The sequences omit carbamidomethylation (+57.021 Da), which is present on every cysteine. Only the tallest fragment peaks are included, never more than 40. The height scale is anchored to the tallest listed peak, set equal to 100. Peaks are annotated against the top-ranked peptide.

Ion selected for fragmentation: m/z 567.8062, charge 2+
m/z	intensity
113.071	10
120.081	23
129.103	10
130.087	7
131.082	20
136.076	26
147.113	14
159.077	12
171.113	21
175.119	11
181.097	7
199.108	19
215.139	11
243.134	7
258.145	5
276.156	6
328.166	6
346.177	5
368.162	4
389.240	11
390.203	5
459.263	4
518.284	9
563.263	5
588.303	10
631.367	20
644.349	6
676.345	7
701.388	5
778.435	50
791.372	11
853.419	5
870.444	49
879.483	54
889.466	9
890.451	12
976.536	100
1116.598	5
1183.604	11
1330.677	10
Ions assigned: 147.113 -> y1, 276.156 -> y2, 389.240 -> y3, 518.284 -> y4, 631.367 -> y5, 778.435 -> y6, 879.483 -> y7, 976.536 -> y8, 159.077 -> b2, 129.103 -> y1-H2O, 130.087 -> y1-NH3, 258.145 -> y2-H2O, 131.082 -> a2, 171.113 -> internal TP-CO, 181.097 -> internal TP-H2O, 199.108 -> internal TP, 215.139 -> internal LE-CO, 243.134 -> internal LE, 328.166 -> internal PTF-H2O, 346.177 -> internal PTF, 390.203 -> internal FLE, 459.263 -> internal PTFL, 588.303 -> internal PTFLE, 701.388 -> internal PTFLEL, 120.081 -> imm F
Putative peptide: GTPTFLELEK (prob. 99%)
Modifications: none | Molecular formula: C52H83N11O17 | Theoretical neutral mass: 1133.5968 Da | Precursor mass error: +0.9 ppm | Explained intensity: 71% | Bonds covered: 8 of 9 | Order not fixed by the main ion series: G1-T2

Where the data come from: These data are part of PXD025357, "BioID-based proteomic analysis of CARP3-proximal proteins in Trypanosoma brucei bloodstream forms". Sample source (organism): Trypanosoma brucei. Protein cleavage by trypsin. The measurements were made on Q Exactive. Note that fragments of known charge are reported as if singly charged.